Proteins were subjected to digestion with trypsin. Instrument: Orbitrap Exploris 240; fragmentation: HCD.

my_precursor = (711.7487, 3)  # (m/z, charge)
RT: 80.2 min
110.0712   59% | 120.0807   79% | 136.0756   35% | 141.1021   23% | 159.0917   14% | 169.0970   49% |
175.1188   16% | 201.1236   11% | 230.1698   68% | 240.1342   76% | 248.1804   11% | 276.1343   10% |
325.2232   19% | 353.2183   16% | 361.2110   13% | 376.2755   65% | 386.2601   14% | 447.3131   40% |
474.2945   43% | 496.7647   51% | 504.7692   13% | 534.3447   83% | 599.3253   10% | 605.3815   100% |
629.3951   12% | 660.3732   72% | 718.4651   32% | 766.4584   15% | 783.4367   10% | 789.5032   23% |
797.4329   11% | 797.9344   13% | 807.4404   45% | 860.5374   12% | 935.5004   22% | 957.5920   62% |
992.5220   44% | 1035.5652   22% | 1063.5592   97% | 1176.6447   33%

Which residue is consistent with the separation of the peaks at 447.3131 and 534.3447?
The gap comes to 87.0316. The residue that fits is serine (S), residue mass 87.0320.

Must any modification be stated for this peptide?
Yes, modified as follows: a TMT 6/10/11-plex tag on the N-terminus and a TMT 6/10/11-plex tag on K16.

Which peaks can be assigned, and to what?
376.28 y1; 447.31 y2; 534.34 y3; 605.38 y4; 718.47 y5; 789.50 y6; 860.54 y7; 957.59 y8; 361.21 b1; 474.29 b2; 660.37 b3; 807.44 b4; 935.50 b5; 992.52 b6; 1063.56 b7; 1176.64 b8; 1035.57 a7; 141.10 internal PA-CO; 169.10 internal PA; 240.13 internal PAA; 276.13 internal FQ; 353.22 internal AIPA; 120.08 imm F; 159.09 imm W; 230.17 intact tag

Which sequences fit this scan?
1) (tmt)-MLWFQGAIPAAIASAK(tmt) (0.99)

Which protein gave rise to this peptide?
UBX domain-containing protein 4 (Ubxn4, Q8VCH8), residues 1 to 16.

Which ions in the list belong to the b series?
b1, b2, b3, b4, b5, b6, b7 and b8.